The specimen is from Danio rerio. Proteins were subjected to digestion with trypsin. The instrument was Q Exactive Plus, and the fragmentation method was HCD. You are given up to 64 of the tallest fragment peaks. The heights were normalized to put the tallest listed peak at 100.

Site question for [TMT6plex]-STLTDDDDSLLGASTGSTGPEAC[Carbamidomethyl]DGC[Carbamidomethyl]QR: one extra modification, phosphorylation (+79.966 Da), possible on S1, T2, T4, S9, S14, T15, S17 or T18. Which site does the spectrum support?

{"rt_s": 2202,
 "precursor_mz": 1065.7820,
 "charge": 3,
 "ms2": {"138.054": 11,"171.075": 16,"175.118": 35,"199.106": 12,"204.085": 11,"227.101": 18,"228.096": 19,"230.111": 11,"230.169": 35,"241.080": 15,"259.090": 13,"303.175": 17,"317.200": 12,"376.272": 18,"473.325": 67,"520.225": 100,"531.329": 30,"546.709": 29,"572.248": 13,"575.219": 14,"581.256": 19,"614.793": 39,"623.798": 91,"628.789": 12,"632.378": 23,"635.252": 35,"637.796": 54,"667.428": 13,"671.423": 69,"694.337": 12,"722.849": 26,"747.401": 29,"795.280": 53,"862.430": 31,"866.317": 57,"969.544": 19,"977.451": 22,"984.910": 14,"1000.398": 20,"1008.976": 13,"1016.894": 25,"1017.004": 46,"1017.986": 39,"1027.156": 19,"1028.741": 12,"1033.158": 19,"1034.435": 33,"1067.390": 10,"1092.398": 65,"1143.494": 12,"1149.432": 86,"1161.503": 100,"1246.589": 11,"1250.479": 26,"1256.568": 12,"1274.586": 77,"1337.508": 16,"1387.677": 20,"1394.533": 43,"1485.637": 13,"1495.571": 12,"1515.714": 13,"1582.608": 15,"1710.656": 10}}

b_4 at 632.378, b_5 at 747.401 and b_6 at 862.430: consistent with S9, not with T4. b_11 at 1485.637, y_15 at 1582.608 and y_17 at 1710.656 can be explained by S9 but not by S14. S9, not T15, is consistent with b_11 at 1485.637, y_14 at 1495.571 and y_15 at 1582.608. The modification sits at S9, so the peptide is [TMT6plex]-STLTDDDDS[Phospho]LLGASTGSTGPEAC[Carbamidomethyl]DGC[Carbamidomethyl]QR.

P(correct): 99%
Identified fragments: y_1 175.118; y_2 303.175; y_4 520.225; y_5 635.252; y_6 795.280; y_7 866.317; y_9(2+) 546.709; y_10 1149.432; y_10(2+) 575.219; y_11 1250.479; y_12 1337.508; y_13 1394.533; y_14 1495.571; y_15 1582.608; y_17 1710.656; b_1 317.200; b_3 531.329; b_4 632.378; b_5 747.401; b_6 862.430; b_7 977.451; b_11 1485.637; b_9-98 1161.503; b_10-98 1274.586; b_11-98 1387.677; b_13-98 1515.714; int. PE-28 199.106; int. PE 227.101; whole tag 230.169